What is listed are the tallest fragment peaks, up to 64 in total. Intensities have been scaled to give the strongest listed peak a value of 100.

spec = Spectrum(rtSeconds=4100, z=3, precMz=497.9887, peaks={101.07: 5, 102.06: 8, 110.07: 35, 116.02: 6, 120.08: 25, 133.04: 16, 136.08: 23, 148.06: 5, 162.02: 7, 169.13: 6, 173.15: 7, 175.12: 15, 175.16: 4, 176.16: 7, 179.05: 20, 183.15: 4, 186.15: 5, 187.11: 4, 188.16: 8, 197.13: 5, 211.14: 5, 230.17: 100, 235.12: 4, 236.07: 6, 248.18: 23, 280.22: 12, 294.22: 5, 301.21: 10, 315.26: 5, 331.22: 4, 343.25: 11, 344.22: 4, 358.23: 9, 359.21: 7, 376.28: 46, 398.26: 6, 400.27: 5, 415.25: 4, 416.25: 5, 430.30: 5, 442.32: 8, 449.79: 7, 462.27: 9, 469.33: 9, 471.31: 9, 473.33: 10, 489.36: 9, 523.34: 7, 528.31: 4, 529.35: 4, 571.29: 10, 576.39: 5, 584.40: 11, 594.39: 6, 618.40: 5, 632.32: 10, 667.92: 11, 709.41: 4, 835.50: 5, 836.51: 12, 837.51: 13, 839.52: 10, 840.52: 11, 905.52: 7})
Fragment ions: 230.17 intact tag; 376.28 y1; 120.08 imm. F; 449.79 b4++; 905.52 y6; 523.34 y2; 294.22 b1++; 709.41 y4
ID: [+229.1629]-K[+229.1629]PVDAFK[+229.1629]
P(correct): 75%
Precursor neutral mass: 1490.944 Da

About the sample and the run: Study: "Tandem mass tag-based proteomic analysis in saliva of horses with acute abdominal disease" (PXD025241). The sample is from Equus caballus. Recorded for this sample: material: saliva; mixed conditions: acute abdominal disease and healthy horses with pooled internal standard. Cleavage enzyme: trypsin. Acquired on Q Exactive Plus.